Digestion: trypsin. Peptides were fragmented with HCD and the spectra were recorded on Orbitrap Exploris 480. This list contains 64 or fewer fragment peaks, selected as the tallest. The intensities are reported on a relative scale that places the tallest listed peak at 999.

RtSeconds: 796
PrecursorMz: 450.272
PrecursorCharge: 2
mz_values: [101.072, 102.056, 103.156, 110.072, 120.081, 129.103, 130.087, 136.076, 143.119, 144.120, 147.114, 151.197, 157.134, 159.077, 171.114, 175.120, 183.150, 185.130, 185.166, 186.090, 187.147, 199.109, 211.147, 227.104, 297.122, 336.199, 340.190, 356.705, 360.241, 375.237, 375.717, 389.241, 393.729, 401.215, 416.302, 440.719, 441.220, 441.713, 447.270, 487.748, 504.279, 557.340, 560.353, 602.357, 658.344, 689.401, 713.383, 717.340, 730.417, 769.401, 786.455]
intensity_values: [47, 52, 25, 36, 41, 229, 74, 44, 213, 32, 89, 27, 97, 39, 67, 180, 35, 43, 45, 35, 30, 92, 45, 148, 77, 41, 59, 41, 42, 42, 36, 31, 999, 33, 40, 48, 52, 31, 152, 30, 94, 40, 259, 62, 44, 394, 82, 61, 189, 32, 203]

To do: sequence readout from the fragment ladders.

The precursor is at m/z 450.272, its charge is 2+, and its neutral mass is 898.529 Da.

The y series goes from the C-terminus, and its starting value is water plus a proton (19.018):
y1 175.120: +156.102 = R
y3 360.241: +185.121 = a gap consistent with G + K
y4 447.270: +87.029 = S
y5 560.353: +113.083 = L/I
y6 689.401: +129.048 = E
y7 786.455: +97.054 = P
Taking the last y ion from MH+ leaves 113.08 = L/I

Stepping through the b ions from the N-terminus, beginning from a proton (1.007):
b2 211.147: +210.140 = a gap consistent with L/I + P
b3 340.190: +129.043 = E

Partial sequence: LPELS[185.121]R. L = Leu or Ile.

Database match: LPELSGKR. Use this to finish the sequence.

185.121 = GK (calculated 185.116)
Whole peptide: calculated 898.524 Da, measured 898.529.

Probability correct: 0.99
Annotated peaks:
102.06: imm E
175.12: y1
183.15: a2
199.11: internal PE-CO
211.15: b2
227.10: internal PE
336.20: y6-H2O(2+)
340.19: b3
360.24: y3
393.73: y7(2+)
447.27: y4
560.35: y5
689.40: y6
786.46: y7